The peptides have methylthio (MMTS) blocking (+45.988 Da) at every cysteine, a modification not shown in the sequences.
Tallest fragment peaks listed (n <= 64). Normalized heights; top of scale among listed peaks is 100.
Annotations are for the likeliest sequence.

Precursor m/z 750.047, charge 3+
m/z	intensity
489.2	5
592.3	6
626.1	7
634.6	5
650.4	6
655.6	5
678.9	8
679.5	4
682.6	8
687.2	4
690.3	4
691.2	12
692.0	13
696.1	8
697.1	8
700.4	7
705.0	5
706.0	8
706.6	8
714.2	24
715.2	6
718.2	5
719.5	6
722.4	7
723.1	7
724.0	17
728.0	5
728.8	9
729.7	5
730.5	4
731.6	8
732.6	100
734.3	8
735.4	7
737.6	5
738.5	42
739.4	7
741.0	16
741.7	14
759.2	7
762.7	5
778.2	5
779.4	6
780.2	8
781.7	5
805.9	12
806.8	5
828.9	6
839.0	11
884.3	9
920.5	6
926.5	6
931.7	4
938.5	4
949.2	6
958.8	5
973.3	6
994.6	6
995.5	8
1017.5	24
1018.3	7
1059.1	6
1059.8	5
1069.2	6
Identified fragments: -
Possible peptides: not identified

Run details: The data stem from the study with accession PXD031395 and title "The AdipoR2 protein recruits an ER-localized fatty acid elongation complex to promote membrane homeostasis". The study covers Caenorhabditis elegans and Homo sapiens. Experimental condition: material: whole worms; genotype: HA::PAQR-2 (endogenous tag); extract: anti-HA immunoprecipitate; method: Orbitrap Fusion, CID ion trap. The protein sample was treated with trypsin for digestion. Acquired with CID fragmentation. Low-resolution MS/MS; allow 0.5 m/z on fragment masses.